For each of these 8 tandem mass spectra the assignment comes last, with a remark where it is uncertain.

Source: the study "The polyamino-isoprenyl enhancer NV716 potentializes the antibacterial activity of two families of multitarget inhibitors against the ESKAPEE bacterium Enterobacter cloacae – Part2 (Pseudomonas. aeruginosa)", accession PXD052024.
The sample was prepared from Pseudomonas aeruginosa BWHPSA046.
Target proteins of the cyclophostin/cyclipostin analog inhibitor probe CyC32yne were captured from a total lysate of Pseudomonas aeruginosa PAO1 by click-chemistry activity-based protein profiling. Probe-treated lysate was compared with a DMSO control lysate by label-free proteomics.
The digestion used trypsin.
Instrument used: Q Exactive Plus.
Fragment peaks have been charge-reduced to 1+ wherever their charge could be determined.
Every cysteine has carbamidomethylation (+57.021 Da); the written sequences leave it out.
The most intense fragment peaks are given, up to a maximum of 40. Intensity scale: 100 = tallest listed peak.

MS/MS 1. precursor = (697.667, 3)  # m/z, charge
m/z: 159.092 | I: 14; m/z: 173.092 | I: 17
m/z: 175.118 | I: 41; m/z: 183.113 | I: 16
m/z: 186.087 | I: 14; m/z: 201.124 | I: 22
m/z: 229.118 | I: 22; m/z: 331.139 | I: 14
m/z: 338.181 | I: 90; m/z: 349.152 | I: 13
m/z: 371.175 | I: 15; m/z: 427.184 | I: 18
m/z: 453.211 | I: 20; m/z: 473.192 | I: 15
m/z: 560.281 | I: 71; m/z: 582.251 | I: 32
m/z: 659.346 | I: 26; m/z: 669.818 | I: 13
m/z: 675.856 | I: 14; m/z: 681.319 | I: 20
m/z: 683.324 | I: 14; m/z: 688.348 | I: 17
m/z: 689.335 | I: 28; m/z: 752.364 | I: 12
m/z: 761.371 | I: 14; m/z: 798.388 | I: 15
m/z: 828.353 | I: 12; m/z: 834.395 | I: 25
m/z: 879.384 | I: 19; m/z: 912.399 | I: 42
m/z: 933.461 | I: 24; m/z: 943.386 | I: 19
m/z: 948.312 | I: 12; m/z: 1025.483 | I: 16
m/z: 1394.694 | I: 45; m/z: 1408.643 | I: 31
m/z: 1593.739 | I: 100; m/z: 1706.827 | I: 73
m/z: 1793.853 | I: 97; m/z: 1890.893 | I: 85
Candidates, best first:
* AEPSLGQANPEDRFQFER, fairly high
Modified residues: none
Theoretical neutral mass: 2089.9817 Da
Protein: Glutamine--tRNA ligase (glnS, Q9I2U8)
Taxon: Pseudomonas aeruginosa
Identified fragments:
m/z: 159.092 | I: 14 unassigned; m/z: 173.092 | I: 17 a2+
m/z: 175.118 | I: 41 y1+; m/z: 183.113 | I: 16 unassigned
m/z: 186.087 | I: 14 unassigned; m/z: 201.124 | I: 22 unassigned
m/z: 229.118 | I: 22 unassigned; m/z: 331.139 | I: 14 unassigned
m/z: 338.181 | I: 90 unassigned; m/z: 349.152 | I: 13 unassigned
m/z: 371.175 | I: 15 unassigned; m/z: 427.184 | I: 18 unassigned
m/z: 453.211 | I: 20 unassigned; m/z: 473.192 | I: 15 unassigned
m/z: 560.281 | I: 71 unassigned; m/z: 582.251 | I: 32 unassigned
m/z: 659.346 | I: 26 unassigned; m/z: 669.818 | I: 13 unassigned
m/z: 675.856 | I: 14 unassigned; m/z: 681.319 | I: 20 unassigned
m/z: 683.324 | I: 14 b7+; m/z: 688.348 | I: 17 unassigned
m/z: 689.335 | I: 28 unassigned; m/z: 752.364 | I: 12 unassigned
m/z: 761.371 | I: 14 unassigned; m/z: 798.388 | I: 15 unassigned
m/z: 828.353 | I: 12 unassigned; m/z: 834.395 | I: 25 unassigned
m/z: 879.384 | I: 19 unassigned; m/z: 912.399 | I: 42 unassigned
m/z: 933.461 | I: 24 unassigned; m/z: 943.386 | I: 19 unassigned
m/z: 948.312 | I: 12 unassigned; m/z: 1025.483 | I: 16 unassigned
m/z: 1394.694 | I: 45 unassigned; m/z: 1408.643 | I: 31 y11+
m/z: 1593.739 | I: 100 y13+; m/z: 1706.827 | I: 73 y14+
m/z: 1793.853 | I: 97 y15+; m/z: 1890.893 | I: 85 y16+

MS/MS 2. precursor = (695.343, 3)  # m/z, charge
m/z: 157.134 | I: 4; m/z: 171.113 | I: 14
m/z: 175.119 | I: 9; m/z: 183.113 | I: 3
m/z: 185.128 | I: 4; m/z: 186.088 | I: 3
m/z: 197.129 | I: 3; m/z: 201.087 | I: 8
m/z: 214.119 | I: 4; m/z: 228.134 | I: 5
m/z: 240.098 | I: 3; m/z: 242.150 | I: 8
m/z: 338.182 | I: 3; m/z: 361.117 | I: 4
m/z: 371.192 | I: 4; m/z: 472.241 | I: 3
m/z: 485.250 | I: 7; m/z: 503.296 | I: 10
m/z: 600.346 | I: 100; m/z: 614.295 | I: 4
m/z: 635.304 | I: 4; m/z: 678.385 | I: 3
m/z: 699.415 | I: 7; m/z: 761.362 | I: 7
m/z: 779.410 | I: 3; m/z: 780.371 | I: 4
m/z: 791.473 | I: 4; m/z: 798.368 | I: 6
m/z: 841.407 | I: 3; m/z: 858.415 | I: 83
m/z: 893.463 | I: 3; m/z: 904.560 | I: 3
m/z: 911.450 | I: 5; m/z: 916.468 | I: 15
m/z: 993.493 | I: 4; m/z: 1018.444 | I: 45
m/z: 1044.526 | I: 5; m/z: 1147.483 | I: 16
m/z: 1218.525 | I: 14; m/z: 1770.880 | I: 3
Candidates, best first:
* LASAEYYLEQGCVPGGTLR, high
Modified residues: only the fixed ones
Theoretical neutral mass: 2083.0044 Da
Protein: Selenide, water dikinase (selD, Q9I383)
Taxon: Pseudomonas aeruginosa
Identified fragments:
m/z: 157.134 | I: 4 a2+; m/z: 171.113 | I: 14 unassigned
m/z: 175.119 | I: 9 y1+; m/z: 183.113 | I: 3 unassigned
m/z: 185.128 | I: 4 b2+; m/z: 186.088 | I: 3 unassigned
m/z: 197.129 | I: 3 unassigned; m/z: 201.087 | I: 8 unassigned
m/z: 214.119 | I: 4 unassigned; m/z: 228.134 | I: 5 unassigned
m/z: 240.098 | I: 3 unassigned; m/z: 242.150 | I: 8 unassigned
m/z: 338.182 | I: 3 unassigned; m/z: 361.117 | I: 4 unassigned
m/z: 371.192 | I: 4 LEQ internal; m/z: 472.241 | I: 3 b5+
m/z: 485.250 | I: 7 unassigned; m/z: 503.296 | I: 10 y5+
m/z: 600.346 | I: 100 y6+; m/z: 614.295 | I: 4 unassigned
m/z: 635.304 | I: 4 b6+; m/z: 678.385 | I: 3 unassigned
m/z: 699.415 | I: 7 y7+; m/z: 761.362 | I: 7 unassigned
m/z: 779.410 | I: 3 unassigned; m/z: 780.371 | I: 4 unassigned
m/z: 791.473 | I: 4 unassigned; m/z: 798.368 | I: 6 b7+
m/z: 841.407 | I: 3 unassigned; m/z: 858.415 | I: 83 unassigned
m/z: 893.463 | I: 3 unassigned; m/z: 904.560 | I: 3 unassigned
m/z: 911.450 | I: 5 b8+; m/z: 916.468 | I: 15 y9+
m/z: 993.493 | I: 4 unassigned; m/z: 1018.444 | I: 45 unassigned
m/z: 1044.526 | I: 5 y10+; m/z: 1147.483 | I: 16 unassigned
m/z: 1218.525 | I: 14 unassigned; m/z: 1770.880 | I: 3 unassigned

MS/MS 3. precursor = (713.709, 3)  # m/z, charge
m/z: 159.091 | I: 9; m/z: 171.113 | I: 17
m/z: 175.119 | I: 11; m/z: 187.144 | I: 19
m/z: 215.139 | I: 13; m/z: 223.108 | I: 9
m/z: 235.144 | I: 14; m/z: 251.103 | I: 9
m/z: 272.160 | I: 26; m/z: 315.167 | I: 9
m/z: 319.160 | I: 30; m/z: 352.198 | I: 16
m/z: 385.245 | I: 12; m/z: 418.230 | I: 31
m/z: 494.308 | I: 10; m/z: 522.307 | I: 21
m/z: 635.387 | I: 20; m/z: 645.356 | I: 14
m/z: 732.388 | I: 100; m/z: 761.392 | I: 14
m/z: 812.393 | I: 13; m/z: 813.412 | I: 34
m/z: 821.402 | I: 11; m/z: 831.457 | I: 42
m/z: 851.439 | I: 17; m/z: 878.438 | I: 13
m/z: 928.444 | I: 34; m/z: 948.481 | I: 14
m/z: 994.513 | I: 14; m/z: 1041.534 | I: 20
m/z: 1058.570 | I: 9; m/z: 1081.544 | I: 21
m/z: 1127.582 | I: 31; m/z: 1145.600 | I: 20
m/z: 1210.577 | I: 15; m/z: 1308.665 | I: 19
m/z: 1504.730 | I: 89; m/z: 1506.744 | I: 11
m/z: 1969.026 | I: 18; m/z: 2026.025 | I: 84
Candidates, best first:
* IGITLHPYYSYVSNIVGDK, high
Modified residues: none
Theoretical neutral mass: 2138.1048 Da
Identified fragments:
m/z: 159.091 | I: 9 unassigned; m/z: 171.113 | I: 17 b2+
m/z: 175.119 | I: 11 unassigned; m/z: 187.144 | I: 19 IT-CO internal
m/z: 215.139 | I: 13 IT internal; m/z: 223.108 | I: 9 YS-CO internal
m/z: 235.144 | I: 14 unassigned; m/z: 251.103 | I: 9 YS internal
m/z: 272.160 | I: 26 GIT internal; m/z: 315.167 | I: 9 SNI internal
m/z: 319.160 | I: 30 y3+; m/z: 352.198 | I: 16 TLH internal
m/z: 385.245 | I: 12 b4+; m/z: 418.230 | I: 31 y4+
m/z: 494.308 | I: 10 unassigned; m/z: 522.307 | I: 21 unassigned
m/z: 635.387 | I: 20 b6+; m/z: 645.356 | I: 14 y6+
m/z: 732.388 | I: 100 y7+; m/z: 761.392 | I: 14 unassigned
m/z: 812.393 | I: 13 y14-H2O++; m/z: 813.412 | I: 34 unassigned
m/z: 821.402 | I: 11 y14++; m/z: 831.457 | I: 42 y8+
m/z: 851.439 | I: 17 unassigned; m/z: 878.438 | I: 13 unassigned
m/z: 928.444 | I: 34 unassigned; m/z: 948.481 | I: 14 unassigned
m/z: 994.513 | I: 14 y9+; m/z: 1041.534 | I: 20 unassigned
m/z: 1058.570 | I: 9 b9+; m/z: 1081.544 | I: 21 y10+
m/z: 1127.582 | I: 31 b10-H2O+; m/z: 1145.600 | I: 20 b10+
m/z: 1210.577 | I: 15 unassigned; m/z: 1308.665 | I: 19 b11+
m/z: 1504.730 | I: 89 y13+; m/z: 1506.744 | I: 11 unassigned
m/z: 1969.026 | I: 18 unassigned; m/z: 2026.025 | I: 84 y18+

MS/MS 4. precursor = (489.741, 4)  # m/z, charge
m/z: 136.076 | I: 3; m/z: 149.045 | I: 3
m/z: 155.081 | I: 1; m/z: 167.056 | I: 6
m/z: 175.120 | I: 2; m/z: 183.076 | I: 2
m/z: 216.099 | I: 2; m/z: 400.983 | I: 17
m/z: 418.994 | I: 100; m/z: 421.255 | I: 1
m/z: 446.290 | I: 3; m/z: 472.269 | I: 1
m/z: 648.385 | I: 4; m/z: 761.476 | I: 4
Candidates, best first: unassigned

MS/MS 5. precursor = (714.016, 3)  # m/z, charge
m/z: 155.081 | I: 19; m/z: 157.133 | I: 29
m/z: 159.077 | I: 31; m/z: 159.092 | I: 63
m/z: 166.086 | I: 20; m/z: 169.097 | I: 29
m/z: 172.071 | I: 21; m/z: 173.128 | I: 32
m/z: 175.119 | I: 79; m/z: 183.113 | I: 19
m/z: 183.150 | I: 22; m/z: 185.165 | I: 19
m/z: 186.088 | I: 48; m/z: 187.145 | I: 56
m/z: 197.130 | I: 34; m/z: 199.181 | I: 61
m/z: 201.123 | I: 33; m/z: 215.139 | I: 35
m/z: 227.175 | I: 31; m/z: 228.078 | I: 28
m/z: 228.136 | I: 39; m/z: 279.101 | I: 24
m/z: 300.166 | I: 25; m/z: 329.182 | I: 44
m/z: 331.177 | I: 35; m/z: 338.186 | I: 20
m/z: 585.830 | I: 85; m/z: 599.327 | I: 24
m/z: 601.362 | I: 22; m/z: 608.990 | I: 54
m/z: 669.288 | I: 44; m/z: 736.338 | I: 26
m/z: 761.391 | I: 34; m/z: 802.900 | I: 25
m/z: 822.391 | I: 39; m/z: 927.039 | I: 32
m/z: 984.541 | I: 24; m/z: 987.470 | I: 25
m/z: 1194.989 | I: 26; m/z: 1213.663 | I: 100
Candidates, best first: no peptide assigned

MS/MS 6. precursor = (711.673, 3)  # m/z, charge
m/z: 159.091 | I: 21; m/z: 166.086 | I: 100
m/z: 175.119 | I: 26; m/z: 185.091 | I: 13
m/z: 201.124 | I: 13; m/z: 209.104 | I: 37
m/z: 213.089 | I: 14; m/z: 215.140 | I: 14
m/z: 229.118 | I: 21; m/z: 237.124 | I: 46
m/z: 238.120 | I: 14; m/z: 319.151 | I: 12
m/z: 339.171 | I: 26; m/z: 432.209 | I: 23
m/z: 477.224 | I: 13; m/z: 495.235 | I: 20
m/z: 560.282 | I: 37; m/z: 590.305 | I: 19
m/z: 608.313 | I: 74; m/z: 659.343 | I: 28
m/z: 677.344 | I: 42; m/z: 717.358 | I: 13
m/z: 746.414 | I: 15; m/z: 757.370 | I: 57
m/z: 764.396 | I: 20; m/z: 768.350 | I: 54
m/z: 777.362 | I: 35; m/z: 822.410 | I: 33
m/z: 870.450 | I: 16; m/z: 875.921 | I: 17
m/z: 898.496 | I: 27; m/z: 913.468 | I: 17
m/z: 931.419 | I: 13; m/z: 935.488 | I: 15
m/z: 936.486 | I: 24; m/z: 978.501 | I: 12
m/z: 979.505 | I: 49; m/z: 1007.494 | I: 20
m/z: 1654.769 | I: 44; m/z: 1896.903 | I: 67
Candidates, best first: unassigned

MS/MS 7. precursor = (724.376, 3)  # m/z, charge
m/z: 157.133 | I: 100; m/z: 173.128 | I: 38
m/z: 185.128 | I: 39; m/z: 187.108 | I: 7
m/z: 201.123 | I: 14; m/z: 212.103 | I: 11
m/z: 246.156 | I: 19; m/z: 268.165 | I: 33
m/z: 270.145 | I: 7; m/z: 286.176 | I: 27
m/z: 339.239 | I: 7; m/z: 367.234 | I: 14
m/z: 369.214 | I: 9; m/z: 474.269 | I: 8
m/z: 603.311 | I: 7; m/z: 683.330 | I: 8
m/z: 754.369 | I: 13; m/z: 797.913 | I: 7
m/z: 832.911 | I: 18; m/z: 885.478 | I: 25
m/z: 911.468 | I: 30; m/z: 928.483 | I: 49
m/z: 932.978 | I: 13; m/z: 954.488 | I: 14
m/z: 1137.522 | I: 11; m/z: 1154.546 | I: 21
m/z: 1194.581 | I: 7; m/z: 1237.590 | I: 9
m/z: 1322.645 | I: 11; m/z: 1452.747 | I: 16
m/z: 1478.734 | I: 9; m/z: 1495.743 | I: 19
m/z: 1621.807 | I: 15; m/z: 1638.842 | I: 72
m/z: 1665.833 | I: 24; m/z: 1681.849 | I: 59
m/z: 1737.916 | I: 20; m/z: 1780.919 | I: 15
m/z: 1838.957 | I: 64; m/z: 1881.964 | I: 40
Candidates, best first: none found

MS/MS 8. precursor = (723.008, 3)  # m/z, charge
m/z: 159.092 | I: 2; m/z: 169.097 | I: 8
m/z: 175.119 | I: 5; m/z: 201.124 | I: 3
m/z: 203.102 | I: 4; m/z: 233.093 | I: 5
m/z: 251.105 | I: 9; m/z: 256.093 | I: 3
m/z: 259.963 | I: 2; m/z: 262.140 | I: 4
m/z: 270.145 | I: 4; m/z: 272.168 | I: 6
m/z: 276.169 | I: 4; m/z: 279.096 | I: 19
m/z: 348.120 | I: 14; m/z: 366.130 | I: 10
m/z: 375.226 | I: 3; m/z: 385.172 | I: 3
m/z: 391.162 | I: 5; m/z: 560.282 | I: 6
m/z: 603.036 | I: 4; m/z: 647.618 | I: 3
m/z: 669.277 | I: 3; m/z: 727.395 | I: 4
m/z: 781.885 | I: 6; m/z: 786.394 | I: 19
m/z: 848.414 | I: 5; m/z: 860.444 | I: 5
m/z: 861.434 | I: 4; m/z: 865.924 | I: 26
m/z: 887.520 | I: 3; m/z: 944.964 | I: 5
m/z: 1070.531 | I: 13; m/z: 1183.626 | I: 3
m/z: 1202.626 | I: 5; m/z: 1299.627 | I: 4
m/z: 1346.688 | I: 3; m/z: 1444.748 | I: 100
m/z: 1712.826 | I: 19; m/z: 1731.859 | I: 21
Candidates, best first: unassigned